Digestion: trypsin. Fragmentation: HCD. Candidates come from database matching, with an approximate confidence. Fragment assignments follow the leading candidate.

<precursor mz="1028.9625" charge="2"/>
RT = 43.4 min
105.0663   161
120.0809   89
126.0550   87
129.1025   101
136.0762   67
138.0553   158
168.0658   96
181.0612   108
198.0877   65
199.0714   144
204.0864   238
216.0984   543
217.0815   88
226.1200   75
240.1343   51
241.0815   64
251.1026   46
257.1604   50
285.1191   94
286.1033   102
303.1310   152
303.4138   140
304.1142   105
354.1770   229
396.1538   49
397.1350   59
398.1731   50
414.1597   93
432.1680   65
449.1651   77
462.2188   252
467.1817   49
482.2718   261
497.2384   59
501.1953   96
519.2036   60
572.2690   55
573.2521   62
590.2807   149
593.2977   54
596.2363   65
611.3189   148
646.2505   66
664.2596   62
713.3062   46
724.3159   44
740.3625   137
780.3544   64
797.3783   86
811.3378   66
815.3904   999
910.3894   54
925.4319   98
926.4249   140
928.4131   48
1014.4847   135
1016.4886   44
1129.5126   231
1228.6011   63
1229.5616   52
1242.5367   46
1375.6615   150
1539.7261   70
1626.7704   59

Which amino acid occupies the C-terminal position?
Residue: glycine (G).

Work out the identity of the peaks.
[(462.22, "y_4"), (590.28, "y_5"), (815.39, "y_7"), (1014.48, "y_9"), (1129.51, "y_10"), (1228.60, "y_11"), (1375.66, "y_12"), (216.10, "b_2"), (303.13, "b_3"), (432.17, "b_4"), (519.20, "b_5"), (928.41, "b_8"), (1242.54, "b_11"), (572.27, "y_5-H2O"), (573.25, "y_5-NH3"), (797.38, "y_7-H2O"), (925.43, "y_8-H2O"), (926.42, "y_8-NH3"), (198.09, "b_2-H2O"), (199.07, "b_2-NH3"), (285.12, "b_3-H2O"), (286.10, "b_3-NH3"), (414.16, "b_4-H2O"), (501.20, "b_5-H2O"), (664.26, "b_6-H2O"), (811.34, "b_7-H2O"), (910.39, "b_8-H2O"), (217.08, "int(SE)"), (226.12, "int(QP)"), (251.10, "int(SY)"), (257.16, "int(QK)"), (304.11, "int(SES)"), (354.18, "int(QPQ)"), (398.17, "int(SYF)"), (467.18, "int(SESY)"), (482.27, "int(PQQK)"), (497.24, "int(SYFV)"), (611.32, "int(PQQKE)"), (740.36, "int(PQQKEE)"), (120.08, "immonium F"), (136.08, "immonium Y")]

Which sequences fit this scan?
SQSESYFVDAQPQQKEEG, probability 99%